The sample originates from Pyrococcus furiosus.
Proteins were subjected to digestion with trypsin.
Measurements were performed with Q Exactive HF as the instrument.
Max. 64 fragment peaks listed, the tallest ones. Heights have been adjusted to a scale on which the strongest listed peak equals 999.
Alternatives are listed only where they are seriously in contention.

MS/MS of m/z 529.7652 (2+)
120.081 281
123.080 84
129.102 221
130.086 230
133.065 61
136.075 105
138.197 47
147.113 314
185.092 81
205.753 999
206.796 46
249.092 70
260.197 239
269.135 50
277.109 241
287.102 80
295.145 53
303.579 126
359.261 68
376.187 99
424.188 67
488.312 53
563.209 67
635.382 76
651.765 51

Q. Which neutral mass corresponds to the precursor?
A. It is 1057.516 Da, since (m/z − 1.00728) × 2 gives that value.

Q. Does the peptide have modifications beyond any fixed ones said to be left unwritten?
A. Yes, oxidation on M1.

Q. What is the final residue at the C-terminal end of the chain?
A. Lysine (K).

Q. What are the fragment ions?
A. y1 +K 147.113; y2 +L 260.197; y3 +V 359.261; y4 +E 488.312; y5 +F 635.382; y1-18 129.102; y1-17 130.086; a2 249.092; FEV internal 376.187; EFF internal 424.188; F immonium 120.081

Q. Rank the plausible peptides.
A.
1. M[Oxidation]EFFEVLK (prob. 99%)